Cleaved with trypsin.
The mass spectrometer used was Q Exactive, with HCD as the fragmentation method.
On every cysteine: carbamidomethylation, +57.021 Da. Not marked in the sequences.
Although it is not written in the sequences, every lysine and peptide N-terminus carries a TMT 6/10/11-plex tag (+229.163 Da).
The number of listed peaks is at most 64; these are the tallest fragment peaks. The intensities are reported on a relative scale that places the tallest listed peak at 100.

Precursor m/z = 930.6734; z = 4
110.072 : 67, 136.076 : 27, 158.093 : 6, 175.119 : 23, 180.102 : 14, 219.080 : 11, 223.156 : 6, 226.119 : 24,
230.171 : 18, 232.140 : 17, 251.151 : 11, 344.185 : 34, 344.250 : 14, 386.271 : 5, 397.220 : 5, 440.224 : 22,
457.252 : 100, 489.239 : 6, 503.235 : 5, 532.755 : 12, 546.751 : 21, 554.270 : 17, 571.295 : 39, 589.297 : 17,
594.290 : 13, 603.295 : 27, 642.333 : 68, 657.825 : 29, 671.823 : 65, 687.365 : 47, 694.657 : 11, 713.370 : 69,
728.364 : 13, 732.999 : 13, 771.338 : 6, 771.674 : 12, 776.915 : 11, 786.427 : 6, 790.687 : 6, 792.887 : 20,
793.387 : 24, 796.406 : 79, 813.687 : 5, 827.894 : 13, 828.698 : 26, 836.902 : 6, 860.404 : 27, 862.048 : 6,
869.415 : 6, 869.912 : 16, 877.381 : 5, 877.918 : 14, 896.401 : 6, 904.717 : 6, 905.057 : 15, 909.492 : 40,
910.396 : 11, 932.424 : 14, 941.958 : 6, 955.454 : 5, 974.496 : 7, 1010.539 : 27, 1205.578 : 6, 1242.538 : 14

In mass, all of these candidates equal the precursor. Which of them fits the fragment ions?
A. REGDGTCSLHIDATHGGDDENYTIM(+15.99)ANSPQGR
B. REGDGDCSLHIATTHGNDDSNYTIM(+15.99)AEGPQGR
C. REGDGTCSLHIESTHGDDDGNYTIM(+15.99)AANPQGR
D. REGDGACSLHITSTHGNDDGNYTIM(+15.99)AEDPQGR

C - REGDGTCSLHIESTHGDDDGNYTIM(+15.99)AANPQGR. Match counts for b and y ions: 13 for A, 6 for B, 22 for C and 7 for D.

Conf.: 0.99
Peak identities: 457.252: y4, 796.406: y8-CH4SO, 713.370: y7, 642.333: y6, 110.072: H immonium, 671.823: b10++, 687.365: b4, 909.492: y9-CH4SO, 571.295: y5, 344.185: b4++, 1010.539: y10-CH4SO, 603.295: b9++, 860.404: y8, 136.076: Y immonium, 793.387: b12++ isotope, 226.119: PQ internal, 175.119: y1, 440.224: y4-NH3, 546.751: b8++, 792.887: b12++, 230.171: whole tag, 232.140: y2, 554.270: y5-NH3, 877.918: b14-H2O++, 728.364: b11++, 594.290: b9-H2O++, 732.999: b18+++, 827.894: b13-NH3++, 771.674: b19+++ isotope, 219.080: M(+15.99)A internal, 251.151: LH internal, 694.657: b17+++, 1205.578: b9, 158.093: y1-NH3, 223.156: LH-CO internal, 771.338: b19+++, 386.271: b1, 877.381: y16++, 503.235: b7++, 955.454: b15++